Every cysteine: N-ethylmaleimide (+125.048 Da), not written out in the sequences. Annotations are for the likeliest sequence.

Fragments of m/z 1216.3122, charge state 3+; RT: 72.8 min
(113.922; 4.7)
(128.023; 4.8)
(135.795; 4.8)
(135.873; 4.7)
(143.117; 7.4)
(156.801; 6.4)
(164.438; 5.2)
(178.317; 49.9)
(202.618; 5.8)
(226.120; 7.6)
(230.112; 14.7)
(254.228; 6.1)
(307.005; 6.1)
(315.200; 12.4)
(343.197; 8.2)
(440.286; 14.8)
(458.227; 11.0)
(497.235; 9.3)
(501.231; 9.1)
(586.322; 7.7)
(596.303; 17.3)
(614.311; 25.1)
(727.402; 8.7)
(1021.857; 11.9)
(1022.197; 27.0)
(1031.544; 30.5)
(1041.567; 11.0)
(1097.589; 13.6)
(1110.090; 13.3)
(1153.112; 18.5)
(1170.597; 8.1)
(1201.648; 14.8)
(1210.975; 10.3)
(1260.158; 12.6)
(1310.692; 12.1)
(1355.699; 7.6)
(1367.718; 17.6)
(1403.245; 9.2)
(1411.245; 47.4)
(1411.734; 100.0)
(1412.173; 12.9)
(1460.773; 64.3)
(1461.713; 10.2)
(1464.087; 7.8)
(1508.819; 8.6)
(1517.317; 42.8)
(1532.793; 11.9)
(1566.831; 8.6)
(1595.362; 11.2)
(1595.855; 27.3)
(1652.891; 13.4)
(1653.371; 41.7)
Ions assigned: 440.286 is y4; 1041.567 is y11; 1652.891 is y17; 1031.544 is y22++; 1153.112 is y24++ +SR; 1260.158 is y26++ +TI; 1310.692 is y27++ +T; 1367.718 is y28++ +N; 1411.245 is y29++ +S; 1460.773 is y30++ +V; 1517.317 is y31++ +I; 1566.831 is y32++ +V; 1595.362 is y33++ +G; 230.112 is b3 +TAG; 343.197 is b4 +I; 458.227 is b5 +D; 614.311 is b7 +GV; 727.402 is b8 +I; 1508.819 is y31-NH3++; 497.235 is b6-H2O; 596.303 is b7-H2O; 1411.734 is b15-H2O; 315.200 is a4; 586.322 is a7; 1595.855 is y33++ isotope
ID: TAGIDGVIVSNTTISRPPSAGSSPVLQETGGLSGPPVK [probable, 90%]
Elemental formula: C157H264N44O55; Calculated monoisotopic mass: 3645.9214 Da; Precursor mass error: -1.8 ppm; Matched intensity: 63%; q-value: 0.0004; Neutral mass: 3645.915 Da; Order not shown by the fragments: T1-G3, T13-I14, S15-R16, P17-G21, S22-Q27, E28-G34, P35-K38

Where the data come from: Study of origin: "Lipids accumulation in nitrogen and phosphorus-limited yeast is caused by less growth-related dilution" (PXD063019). Species in the dataset: Yarrowia lipolytica and Rhodotorula toruloides. Digest: trypsin. Note that fragmentation was by HCD.